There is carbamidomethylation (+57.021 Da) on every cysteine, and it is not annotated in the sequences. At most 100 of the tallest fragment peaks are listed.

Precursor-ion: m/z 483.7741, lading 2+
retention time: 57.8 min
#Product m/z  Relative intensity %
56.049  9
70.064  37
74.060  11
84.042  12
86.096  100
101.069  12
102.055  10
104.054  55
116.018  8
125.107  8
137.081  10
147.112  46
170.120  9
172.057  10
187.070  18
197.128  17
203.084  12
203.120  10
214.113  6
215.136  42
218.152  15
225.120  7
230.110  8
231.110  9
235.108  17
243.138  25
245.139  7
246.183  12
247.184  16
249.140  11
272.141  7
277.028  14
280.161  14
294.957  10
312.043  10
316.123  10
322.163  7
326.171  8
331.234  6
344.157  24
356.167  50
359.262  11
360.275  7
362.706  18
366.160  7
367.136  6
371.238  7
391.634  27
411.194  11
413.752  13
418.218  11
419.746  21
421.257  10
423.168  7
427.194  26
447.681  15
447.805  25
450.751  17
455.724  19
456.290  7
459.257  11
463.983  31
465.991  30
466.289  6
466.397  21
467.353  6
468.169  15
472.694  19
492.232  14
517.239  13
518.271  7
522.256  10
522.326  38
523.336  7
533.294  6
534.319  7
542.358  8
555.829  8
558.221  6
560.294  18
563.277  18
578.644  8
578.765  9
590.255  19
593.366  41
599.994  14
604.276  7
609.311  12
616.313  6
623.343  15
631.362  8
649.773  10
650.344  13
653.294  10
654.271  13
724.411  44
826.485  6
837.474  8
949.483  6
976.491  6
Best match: ELMAYLVK (99%)
PTMs: none; Monoisotopic mass: 965.5256 Da; Mass error: +8.3 ppm; Matched intensity: 36%; Bonds covered: 7 of 7; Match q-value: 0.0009; Residues the ladder does not order: none
Interpreted peaks: imm L/I = 86.096, imm M = 104.054, b3-18 = 356.167, y1 = 147.112, y6 = 724.411, a2 = 215.136, y5 = 593.366, y4 = 522.326, b4-18 = 427.194, b2 = 243.138, b5-18 = 590.255, y6^2+ = 362.706, y2 = 246.183, y3 = 359.262, a1 = 102.055, y7 = 837.474, b2-18 = 225.120

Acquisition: Sample: Morus alba. Sample conditions: material: suspension culture cells; extract: total protein, phenol extraction, tryptic digest; time: 24 h. Digestion of the proteins employed trypsin. Mass spectrometer: 6550 iFunnel Q-TOF LC/MS. Fragmentation method: CID.